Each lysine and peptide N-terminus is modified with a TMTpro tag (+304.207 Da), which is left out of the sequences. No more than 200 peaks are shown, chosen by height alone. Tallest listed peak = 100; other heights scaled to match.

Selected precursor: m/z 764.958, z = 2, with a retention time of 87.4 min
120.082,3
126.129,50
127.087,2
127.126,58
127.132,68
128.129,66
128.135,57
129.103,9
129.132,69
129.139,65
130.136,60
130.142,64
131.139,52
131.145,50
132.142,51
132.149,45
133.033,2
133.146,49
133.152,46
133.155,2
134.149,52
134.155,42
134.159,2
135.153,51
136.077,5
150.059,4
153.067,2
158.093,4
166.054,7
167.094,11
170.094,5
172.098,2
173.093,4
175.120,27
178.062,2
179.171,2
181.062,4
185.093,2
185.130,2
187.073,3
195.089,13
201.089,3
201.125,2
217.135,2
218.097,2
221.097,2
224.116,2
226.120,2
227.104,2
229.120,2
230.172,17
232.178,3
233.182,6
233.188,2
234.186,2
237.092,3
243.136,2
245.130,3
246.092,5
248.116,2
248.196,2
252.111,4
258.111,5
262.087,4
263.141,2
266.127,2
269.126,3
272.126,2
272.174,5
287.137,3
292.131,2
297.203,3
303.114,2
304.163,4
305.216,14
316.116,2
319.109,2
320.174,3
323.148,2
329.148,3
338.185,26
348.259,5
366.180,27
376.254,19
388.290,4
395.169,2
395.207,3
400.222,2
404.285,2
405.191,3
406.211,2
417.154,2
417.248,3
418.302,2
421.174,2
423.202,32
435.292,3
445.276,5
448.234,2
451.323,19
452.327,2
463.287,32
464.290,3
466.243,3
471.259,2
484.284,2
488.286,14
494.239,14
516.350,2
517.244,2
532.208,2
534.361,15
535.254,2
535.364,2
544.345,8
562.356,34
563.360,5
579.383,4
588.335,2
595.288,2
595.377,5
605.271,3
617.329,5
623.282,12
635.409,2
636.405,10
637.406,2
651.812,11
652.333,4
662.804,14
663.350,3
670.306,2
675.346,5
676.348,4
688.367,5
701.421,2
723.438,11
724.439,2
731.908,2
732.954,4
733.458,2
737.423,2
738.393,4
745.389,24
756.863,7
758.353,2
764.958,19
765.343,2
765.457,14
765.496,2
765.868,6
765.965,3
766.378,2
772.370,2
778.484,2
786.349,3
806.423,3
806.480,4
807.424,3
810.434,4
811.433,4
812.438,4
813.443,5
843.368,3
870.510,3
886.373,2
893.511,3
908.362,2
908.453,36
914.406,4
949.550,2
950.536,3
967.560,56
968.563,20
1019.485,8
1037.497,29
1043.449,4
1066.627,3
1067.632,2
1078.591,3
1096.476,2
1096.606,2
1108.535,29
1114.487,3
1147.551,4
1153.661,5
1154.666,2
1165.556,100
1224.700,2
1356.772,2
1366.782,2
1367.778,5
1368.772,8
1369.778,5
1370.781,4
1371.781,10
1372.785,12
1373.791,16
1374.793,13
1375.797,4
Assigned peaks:
129.132	reporter
127.132	reporter
128.129	reporter
129.139	reporter
130.142	reporter
130.136	reporter
127.126	reporter
128.135	reporter
967.560	y6
131.139	reporter
134.149	reporter
135.153	reporter
132.142	reporter
131.145	reporter
126.129	reporter
133.146	reporter
133.152	reporter
132.149	reporter
134.155	reporter
562.356	b3
463.287	b2
968.563	y6+i
764.958	p²⁺
376.254	b1
451.323	y1
534.361	a3
765.457	p²⁺+i
305.216	whole tag
723.438	y4
636.405	y3
544.345	b3-H2O
348.259	a1
563.360	b3+i
1153.661	y8
445.276	b2-H2O
579.383	y2
806.480	b5
870.510	y5
1066.627	y7
950.536	b7
120.082	imm. F
1078.591	b8
464.290	b2+i
435.292	a2
765.965	p²⁺+2i
893.511	b6
724.439	y4+i
292.131	int. FSG
949.550	y6-H2O
637.406	y3+i
778.484	a5
452.327	y1+i
133.155	reporter
1154.666	y8+i
484.284	y6²⁺
134.159	reporter
1067.632	y7+i
535.364	a3+i
517.244	int. PFSGQ
Plausible peptides:
1. ASVPFSGQK | 0.99
PTMs: only the fixed ones
Chemical formula: C57[13C]14H115N13[15N]4O19
Calculated monoisotopic mass: 1527.8906 Da
Backbone bonds with an ion: 8 of 8
Protein's organism: Mus musculus
Precursor neutral mass: 1527.901 Da

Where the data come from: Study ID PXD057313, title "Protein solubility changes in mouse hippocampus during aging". The biological source of the sample is Mus musculus. For digestion, trypsin was used. Fragmentation: HCD; instrument: Orbitrap Exploris 480.